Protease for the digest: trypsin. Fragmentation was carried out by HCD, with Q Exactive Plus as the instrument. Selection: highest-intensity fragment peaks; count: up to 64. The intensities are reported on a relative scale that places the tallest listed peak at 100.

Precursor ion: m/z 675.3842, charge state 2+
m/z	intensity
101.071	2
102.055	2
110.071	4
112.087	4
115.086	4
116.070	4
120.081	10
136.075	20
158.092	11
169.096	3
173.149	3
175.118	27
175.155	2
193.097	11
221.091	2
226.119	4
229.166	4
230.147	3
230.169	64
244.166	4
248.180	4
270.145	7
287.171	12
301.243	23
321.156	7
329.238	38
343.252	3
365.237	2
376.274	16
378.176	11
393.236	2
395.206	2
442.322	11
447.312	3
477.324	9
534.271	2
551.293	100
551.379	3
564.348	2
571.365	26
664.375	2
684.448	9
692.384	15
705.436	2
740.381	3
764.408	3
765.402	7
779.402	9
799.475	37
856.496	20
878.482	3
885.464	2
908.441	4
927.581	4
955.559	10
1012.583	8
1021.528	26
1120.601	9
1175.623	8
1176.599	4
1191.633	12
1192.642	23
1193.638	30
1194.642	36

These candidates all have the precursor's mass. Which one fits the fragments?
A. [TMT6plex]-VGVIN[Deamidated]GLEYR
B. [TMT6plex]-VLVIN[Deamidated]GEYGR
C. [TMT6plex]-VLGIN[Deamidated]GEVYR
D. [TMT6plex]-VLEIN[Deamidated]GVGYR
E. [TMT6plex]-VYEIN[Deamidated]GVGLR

Selected: D, [TMT6plex]-VLEIN[Deamidated]GVGYR. Matching b and y ions: 4 for A, 7 for B, 6 for C, 14 for D and 3 for E.

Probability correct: 99%
Annotation:
  102.055 imm. E
  112.087 imm. R-NH3
  136.075 imm. Y
  158.092 y1-NH3
  175.118 y1
  193.097 internal GY-CO
  221.091 internal GY
  230.169 whole tag
  301.243 a1
  321.156 y2-NH3
  329.238 b1
  378.176 y3-NH3
  395.206 y3
  442.322 b2
  534.271 y5-NH3
  551.293 y5
  571.365 b3
  684.448 b4
  779.402 y7
  799.475 b5
  856.496 b6
  908.441 y8
  955.559 b7
  1012.583 b8
  1021.528 y9